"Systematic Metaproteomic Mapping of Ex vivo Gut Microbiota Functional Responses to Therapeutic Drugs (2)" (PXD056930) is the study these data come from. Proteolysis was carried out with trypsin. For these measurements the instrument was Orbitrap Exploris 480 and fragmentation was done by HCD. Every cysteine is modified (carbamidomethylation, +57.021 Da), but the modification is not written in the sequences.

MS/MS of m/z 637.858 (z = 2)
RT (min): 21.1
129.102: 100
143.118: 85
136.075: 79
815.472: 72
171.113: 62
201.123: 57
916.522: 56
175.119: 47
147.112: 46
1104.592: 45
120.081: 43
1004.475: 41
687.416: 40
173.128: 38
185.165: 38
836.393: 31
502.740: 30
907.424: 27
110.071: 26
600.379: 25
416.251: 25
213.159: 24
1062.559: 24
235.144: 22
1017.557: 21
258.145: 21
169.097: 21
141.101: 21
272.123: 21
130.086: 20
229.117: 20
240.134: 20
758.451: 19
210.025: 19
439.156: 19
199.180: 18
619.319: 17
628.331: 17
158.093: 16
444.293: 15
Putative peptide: AVSTTGASGVIVGR
Est. probability: 99%
Alternative assignments: -
Modifications: none
Matched intensity: 39%
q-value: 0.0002
Neutral mass: 1273.701 Da
Fragment assignments: a2 = 143.118 | y1-NH3 = 158.093 | b2 = 171.113 | y1 = 175.119 | b3-H2O = 240.134 | b3 = 258.145 | y4 = 444.293 | y6 = 600.379 | y7 = 687.416 | y8 = 758.451 | y9 = 815.472 | y10 = 916.522 | y11 = 1017.557 | y12 = 1104.592